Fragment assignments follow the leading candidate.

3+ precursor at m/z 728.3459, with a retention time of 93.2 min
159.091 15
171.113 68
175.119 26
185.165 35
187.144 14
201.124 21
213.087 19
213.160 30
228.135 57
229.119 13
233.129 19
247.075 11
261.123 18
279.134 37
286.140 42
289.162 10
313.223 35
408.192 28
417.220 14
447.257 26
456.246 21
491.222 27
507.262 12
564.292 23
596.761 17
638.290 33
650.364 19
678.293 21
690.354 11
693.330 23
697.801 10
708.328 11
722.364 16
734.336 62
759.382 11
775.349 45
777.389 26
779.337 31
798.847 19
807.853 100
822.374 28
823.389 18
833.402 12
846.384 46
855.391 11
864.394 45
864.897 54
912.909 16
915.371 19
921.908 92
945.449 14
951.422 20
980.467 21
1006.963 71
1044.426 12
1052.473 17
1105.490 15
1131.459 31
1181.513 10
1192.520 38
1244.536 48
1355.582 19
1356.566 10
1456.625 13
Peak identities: b2 = 171.113 | y1 = 175.119 | int. ID-CO = 201.124 | b3 = 228.135 | int. ID = 229.119 | int. GID = 286.140 | b5 = 456.246 | y4 = 491.222 | y10 2+ = 596.761 | y5 = 638.290 | y11 2+ = 678.293 | y6 = 775.349 | y13 2+ = 779.337 | y14-H2O 2+ = 798.847 | y14 2+ = 807.853 | y7 = 846.384 | y15-H2O 2+ = 855.391 | y15 2+ = 864.394 | y15 2+ iso1 = 864.897 | y16-H2O 2+ = 912.909 | y16 2+ = 921.908 | y8 = 945.449 | y18 2+ = 1006.963 | y9 = 1105.490 | y10 = 1192.520 | y11 = 1355.582 | y12 = 1456.625
Potential peptides:
1. AVGIDLGTTYSC[+57.0215]VAHFSNDR, firm
Modifications: carbamidomethylation on C12 | Monoisotopic mass: 2182.0113 Da | Mass error: +2.1 ppm | Explained intensity: 56% | Cleavages seen: 16 of 19 | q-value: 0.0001 | Neutral mass: 2182.016 Da

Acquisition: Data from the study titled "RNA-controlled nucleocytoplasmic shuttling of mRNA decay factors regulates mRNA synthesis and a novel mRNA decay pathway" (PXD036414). The specimen is from Saccharomyces cerevisiae. The sample: treatment: anti-FLAG pull-down (bait Xrn1-FLAG); extract: SDS-PAGE in-gel tryptic digest. Enzymatic digestion was performed using trypsin. Instrument: Q Exactive, HCD.